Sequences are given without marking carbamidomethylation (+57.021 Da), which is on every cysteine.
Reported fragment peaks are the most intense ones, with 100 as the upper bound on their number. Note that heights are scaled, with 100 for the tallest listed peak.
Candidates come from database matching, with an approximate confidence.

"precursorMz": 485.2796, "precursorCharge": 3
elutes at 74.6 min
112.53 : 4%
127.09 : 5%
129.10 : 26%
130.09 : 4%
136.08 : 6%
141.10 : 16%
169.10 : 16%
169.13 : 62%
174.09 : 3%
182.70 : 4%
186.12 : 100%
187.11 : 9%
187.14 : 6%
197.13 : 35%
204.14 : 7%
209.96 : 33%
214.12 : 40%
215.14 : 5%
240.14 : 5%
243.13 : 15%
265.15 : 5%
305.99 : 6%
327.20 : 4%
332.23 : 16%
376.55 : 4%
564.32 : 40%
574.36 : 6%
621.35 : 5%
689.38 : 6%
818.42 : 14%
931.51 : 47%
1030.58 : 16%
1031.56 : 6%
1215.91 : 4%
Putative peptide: NVIPVLEDLEKGK (prob. 0.99)
Formula: C65H112N16O21
Precursor mass error: -1.3 ppm
Intensity explained: 79%
Protein match: Iron hydrogenase (hydA, Q180F8)
Protein positions: 358-370
Species: Clostridioides difficile
Residues whose order the peaks leave open: N1-V2, L9-E10, G12-K13
Matched peaks:
- 186.12: a2
- 169.13: int. PV-CO
- 931.51: y8
- 214.12: b2
- 564.32: y10²⁺
- 197.13: int. PV
- 129.10: y1-H2O
- 1030.58: y9
- 332.23: y3
- 243.13: int. LE
- 818.42: y7
- 187.11: y2-NH3
- 204.14: y2
- 574.36: y5
- 689.38: y6
- 215.14: int. LE-CO
- 130.09: y1-NH3
- 327.20: b3
- 376.55: y10³⁺

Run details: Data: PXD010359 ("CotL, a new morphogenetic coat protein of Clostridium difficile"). Source species: Clostridioides difficile 630. Sample conditions: strain: 630; material: spores; extract: total spore proteins, urea 8 M. Digestion: trypsin. Setup: Q Exactive HF, HCD.